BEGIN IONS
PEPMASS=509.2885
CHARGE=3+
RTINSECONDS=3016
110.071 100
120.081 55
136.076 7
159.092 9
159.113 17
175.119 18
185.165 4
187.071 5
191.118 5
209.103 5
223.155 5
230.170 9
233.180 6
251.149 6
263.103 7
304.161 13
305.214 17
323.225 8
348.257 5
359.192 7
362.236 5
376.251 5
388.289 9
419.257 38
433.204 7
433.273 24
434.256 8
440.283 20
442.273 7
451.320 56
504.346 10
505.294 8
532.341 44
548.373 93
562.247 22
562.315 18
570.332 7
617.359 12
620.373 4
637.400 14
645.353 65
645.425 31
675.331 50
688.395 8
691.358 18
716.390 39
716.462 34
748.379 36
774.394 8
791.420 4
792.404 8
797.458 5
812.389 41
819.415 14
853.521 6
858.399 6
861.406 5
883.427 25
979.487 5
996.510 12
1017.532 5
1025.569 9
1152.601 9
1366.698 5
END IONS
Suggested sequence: [TMTpro]-GGPEAFDPK[TMTpro] (prob. 0.99)
Elemental formula: C57[13C]14H110N12[15N]4O20
Share of listed intensity explained: 33%
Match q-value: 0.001
Protein match: Exocyst complex component 5 (Exoc5, P97878)
Position in protein: 32-40
Annotated peaks:
120.081,immonium F
305.214,cleaved tag
362.236,b(1)+
419.257,b(2)+
451.320,y(1)+
548.373,y(2)+
617.359,a(4)+
645.353,b(4)+
688.395,a(5)+
716.390,b(5)+

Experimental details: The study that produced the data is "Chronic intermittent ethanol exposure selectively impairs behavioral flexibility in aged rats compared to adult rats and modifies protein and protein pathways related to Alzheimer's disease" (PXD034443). The sample was sourced from Rattus norvegicus. Conditions of this sample: material: hippocampus; time: aged (70 weeks old at start); tmt mix: ethanol gavage and water gavage rats; fraction: 21. The protease here was trypsin. Instrument = Q Exactive HF.